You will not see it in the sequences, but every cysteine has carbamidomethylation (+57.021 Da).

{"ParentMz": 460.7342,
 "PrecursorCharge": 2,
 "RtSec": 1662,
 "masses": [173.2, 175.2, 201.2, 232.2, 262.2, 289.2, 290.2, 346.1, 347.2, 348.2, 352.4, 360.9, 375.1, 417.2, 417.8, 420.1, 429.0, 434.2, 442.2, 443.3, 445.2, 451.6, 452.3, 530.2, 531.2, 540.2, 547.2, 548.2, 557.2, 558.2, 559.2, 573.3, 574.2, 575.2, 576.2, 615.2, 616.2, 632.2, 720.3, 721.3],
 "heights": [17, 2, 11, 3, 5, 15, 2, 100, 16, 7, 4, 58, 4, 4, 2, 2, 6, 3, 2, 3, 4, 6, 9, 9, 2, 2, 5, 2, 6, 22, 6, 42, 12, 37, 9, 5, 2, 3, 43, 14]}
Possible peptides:
1. SLM(ox)NLGGGR, probability 0.99
Modified residues: oxidation on M3
Formula: C36H65N13O13S
Calculated mass: 919.4546 Da
Precursor error: -0.8 ppm
Share of listed intensity explained: 85%
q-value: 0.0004
From protein: Keratin, type II cytoskeletal 1 (Krt1, P04104)
Species: Mus musculus
Identified fragments: [(173.2, "a2"), (201.2, "b2"), (232.2, "y2"), (289.2, "y3"), (346.1, "y4"), (348.2, "b3"), (360.9, "y7²⁺"), (417.2, "y8²⁺"), (434.2, "a4"), (442.2, "y5-NH3"), (445.2, "b4-NH3"), (547.2, "a5"), (557.2, "b5-H2O"), (558.2, "b5-NH3"), (559.2, "b5-NH3+i"), (573.3, "y6"), (574.2, "y6+i"), (575.2, "b5"), (576.2, "b5+i"), (615.2, "b6-NH3"), (616.2, "b6-NH3+i"), (632.2, "b6"), (720.3, "y7"), (721.3, "y7+i")]

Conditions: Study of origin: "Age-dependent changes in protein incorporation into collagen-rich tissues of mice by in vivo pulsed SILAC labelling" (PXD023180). The sample was taken from Mus musculus. Recorded for this sample: treatment: pulsed SILAC heavy lysine diet. Proteolysis: trypsin. These are CID spectra. MS2 resolution: low (0.5 m/z tolerance).